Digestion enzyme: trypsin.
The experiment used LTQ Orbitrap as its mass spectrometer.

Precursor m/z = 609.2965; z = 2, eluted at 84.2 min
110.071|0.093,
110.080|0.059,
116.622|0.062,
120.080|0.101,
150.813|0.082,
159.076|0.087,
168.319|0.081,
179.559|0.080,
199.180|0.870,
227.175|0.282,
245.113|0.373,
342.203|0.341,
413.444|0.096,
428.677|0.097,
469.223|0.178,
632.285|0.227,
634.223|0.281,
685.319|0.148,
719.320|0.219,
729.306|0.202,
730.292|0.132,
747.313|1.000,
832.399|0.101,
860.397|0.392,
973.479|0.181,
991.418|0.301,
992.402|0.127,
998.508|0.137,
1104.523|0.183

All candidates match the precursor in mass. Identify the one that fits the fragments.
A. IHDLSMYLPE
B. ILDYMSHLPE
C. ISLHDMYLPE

ILDYMSHLPE, listed as B. Compare the matched b and y ions: 4 for A, 6 for B and 4 for C.

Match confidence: 99%
Peak assignments:
- 245.11: y2 +PE
- 991.42: y8
- 227.18: b2 +IL
- 342.20: b3 +D
- 860.40: b7
- 973.48: b8 +L
- 199.18: a2
- 832.40: a7
- 469.22: internal-MSHL
- 110.07: H immonium